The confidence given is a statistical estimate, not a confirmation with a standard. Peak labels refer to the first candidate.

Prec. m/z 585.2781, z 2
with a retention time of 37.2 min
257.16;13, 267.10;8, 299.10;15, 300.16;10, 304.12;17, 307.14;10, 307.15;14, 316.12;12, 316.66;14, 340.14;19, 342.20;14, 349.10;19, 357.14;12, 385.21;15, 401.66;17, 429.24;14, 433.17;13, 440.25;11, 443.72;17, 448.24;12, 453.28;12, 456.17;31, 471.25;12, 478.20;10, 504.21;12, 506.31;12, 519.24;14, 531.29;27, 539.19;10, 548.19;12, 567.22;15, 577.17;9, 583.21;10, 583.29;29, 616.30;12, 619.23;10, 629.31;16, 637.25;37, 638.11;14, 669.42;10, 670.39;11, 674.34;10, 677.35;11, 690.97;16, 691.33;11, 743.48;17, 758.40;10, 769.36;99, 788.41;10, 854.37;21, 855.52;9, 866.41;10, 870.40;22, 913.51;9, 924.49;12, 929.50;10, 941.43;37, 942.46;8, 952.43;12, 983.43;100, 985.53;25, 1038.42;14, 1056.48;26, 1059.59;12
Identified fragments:
- 307.15: y_2
- 583.29: y_4
- 769.36: y_6
- 870.40: y_7
- 941.43: y_8
- 1056.48: y_9
- 300.16: b_3
Proposed peptides:
1) IDATADYIC[Carbamidomethyl]K (prob. 0.50)
2) IDATADYLC[Carbamidomethyl]K (prob. 0.50)
I/L variants: identical fragment masses.

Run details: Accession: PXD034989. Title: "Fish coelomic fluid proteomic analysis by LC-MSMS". Proteolytic enzyme: trypsin. MS/MS acquired on timsTOF Pro.